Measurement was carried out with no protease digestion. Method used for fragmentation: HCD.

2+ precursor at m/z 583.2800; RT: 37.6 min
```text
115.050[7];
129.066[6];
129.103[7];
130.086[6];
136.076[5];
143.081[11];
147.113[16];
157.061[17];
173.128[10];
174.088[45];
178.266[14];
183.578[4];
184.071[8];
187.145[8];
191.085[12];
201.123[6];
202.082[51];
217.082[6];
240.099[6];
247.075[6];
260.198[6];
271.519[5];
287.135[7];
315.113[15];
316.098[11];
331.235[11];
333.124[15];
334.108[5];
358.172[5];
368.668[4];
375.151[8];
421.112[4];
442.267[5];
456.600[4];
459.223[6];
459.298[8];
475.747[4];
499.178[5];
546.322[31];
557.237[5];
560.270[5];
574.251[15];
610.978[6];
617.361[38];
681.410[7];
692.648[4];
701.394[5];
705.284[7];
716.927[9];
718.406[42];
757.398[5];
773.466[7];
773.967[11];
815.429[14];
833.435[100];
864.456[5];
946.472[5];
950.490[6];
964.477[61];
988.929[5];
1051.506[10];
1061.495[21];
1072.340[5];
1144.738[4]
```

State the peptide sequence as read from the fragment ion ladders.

Taking the precursor at m/z 583.2800 with its charge of 2+, we get a neutral mass of 1164.545 Da.

The y ladder begins at 19.018 (water plus a proton) and is read from the C-terminus:
y1 147.113: +128.095 = K
y2 260.198: +113.085 = L/I
y3 331.235: +71.037 = A
y4 459.298: +128.063 = Q
y5 546.322: +87.024 = S
y6 617.361: +71.039 = A
y7 718.406: +101.045 = T
y8 833.435: +115.029 = D
y9 964.477: +131.042 = M
y10 1051.506: +87.029 = S
Interval from the last y ion to the full peptide (MH+): 114.05 = N

b series | from N-terminus | start H+ (1.007):
b2 202.082: +201.075 = tentatively N + S, order unknown
b3 333.124: +131.042 = M

The sequence assigned to this spectrum is NSMDTASQAIK, and its computed mass is 1164.544 Da. The mass differences alone cannot distinguish L from I.

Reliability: firm
Interpreted peaks: 147.113: y1, 260.198: y2, 331.235: y3, 459.298: y4, 546.322: y5, 617.361: y6, 718.406: y7, 833.435: y8, 964.477: y9, 1051.506: y10, 202.082: b2, 333.124: b3, 129.103: y1-H2O, 130.086: y1-NH3, 442.267: y4-NH3, 701.394: y7-NH3, 815.429: y8-H2O, 946.472: y9-H2O, 184.071: b2-H2O, 315.113: b3-H2O, 316.098: b3-NH3, 174.088: a2, 217.082: internal DT, 247.075: internal MD, 287.135: internal ASQ, 334.108: internal SMD, 358.172: internal ASQA, 375.151: internal DTAS